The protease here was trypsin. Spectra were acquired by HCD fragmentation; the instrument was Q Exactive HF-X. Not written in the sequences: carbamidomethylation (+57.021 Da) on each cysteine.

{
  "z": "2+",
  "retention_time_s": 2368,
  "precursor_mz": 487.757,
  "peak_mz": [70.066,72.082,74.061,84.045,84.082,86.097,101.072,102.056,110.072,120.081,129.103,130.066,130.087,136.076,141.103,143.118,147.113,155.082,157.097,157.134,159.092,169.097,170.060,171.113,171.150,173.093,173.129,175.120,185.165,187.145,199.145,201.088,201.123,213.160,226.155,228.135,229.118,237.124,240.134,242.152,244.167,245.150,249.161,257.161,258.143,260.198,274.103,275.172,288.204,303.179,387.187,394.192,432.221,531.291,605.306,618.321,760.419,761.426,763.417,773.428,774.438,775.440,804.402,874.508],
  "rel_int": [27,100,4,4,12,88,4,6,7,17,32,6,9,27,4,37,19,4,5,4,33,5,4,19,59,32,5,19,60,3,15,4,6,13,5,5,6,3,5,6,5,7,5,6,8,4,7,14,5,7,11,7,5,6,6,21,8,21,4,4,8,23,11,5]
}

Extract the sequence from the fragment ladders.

The precursor ion (m/z 487.757, charge 2+) has a neutral mass of 973.499 Da.

y-ion series, C-terminus onward, starting at 19.018 (water plus a proton):
y1 175.120: +156.102 = R
y2 303.179: +128.059 = Q
y3 432.221: +129.042 = E
y4 531.291: +99.070 = V
y5 618.321: +87.030 = S
y6 804.402: +186.081 = W
How far from the last y ion to MH+? 170.10 = a mass that would fit A + V, or G + L/I

Combined: [gap 170.10]WSVEQR. These steps give only the mass of each gap.

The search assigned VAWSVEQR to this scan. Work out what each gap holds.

170.10: VA, 170.106 by calculation
Its calculated mass is 973.498 Da, and the precursor gives 973.499.

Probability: 99%
Peak assignments:
immonium V	72.082
a2	143.118
immonium W	159.092
y5	618.321
y1	175.120
b2	171.113
y6	804.402
y6-NH3++	394.192
y2	303.179
y4	531.291
immonium E	102.056
y3	432.221
immonium Q	101.072
immonium E-H2O	84.045